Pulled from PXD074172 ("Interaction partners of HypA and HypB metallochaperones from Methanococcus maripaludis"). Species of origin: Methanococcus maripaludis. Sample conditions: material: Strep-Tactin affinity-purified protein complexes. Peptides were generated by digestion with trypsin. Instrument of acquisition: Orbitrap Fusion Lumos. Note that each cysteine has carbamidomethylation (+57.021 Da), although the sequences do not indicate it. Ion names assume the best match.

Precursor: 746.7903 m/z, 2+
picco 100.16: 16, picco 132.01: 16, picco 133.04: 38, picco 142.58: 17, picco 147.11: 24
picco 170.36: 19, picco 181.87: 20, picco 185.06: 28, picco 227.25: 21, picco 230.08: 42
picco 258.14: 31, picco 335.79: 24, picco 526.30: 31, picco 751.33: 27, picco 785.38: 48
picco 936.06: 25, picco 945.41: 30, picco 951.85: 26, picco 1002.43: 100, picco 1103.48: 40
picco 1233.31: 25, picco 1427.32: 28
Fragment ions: y9 (1002.43), y7 (785.38), b2 (230.08), y10 (1103.48), imm C(cam) (133.04), y2-H2O (258.14), y4 (526.30), y8 (945.41), y1 (147.11)
First choice: DNCTGCGSDHIEK
Confidence: 99%
Modifications: only the fixed ones
Precursor mass error: -3.9 ppm
Share of listed intensity explained: 57%
Bonds covered: 7 of 12
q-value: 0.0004
Taxon: Methanococcus maripaludis
Observed mass: 1491.566 Da